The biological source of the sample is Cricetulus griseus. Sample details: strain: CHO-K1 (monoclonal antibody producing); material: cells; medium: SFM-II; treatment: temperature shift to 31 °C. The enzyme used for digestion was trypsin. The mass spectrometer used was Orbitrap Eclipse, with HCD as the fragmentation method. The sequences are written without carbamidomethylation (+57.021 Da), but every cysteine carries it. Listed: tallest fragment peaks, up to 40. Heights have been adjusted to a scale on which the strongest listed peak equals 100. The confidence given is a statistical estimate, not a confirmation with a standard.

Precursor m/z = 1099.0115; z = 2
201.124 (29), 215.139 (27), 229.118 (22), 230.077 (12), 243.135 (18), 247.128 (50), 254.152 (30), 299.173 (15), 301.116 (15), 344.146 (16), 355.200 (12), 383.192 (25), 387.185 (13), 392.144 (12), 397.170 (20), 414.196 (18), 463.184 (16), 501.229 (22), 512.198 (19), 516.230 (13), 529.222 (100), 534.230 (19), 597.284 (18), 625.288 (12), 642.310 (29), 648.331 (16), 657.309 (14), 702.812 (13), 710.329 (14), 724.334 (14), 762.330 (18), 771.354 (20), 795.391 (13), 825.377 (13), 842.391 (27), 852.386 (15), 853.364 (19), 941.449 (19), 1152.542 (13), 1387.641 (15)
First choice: DLDNAIEAVDEFAFLEGTLD
Probability correct: 90%
PTMs: none
Elemental formula: C97H145N21O37
Theoretical neutral mass: 2196.0110 Da
Mass error: -1.2 ppm
Share of listed intensity explained: 67%
Bonds covered: 9 of 19
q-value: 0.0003
Protein's organism: Cricetulus griseus
Observed mass: 2196.008 Da
What each peak is:
* 529.222 = b(5)
* 247.128 = y(2)
* 201.124 = a(2)
* 642.310 = b(6)
* 842.391 = b(8)
* 215.139 = internal TL
* 229.118 = b(2)
* 501.229 = a(5)
* 771.354 = b(7)
* 941.449 = b(9)
* 534.230 = y(5)
* 512.198 = b(5)-NH3
* 243.135 = internal IE
* 414.196 = internal LDNA
* 463.184 = internal DEFA
* 344.146 = b(3)
* 299.173 = internal NAI
* 301.116 = internal DNA
* 516.230 = y(5)-H2O
* 387.185 = y(4)-H2O
* 825.377 = b(8)-NH3
* 392.144 = internal DEF
* 625.288 = b(6)-NH3
* 230.077 = internal DN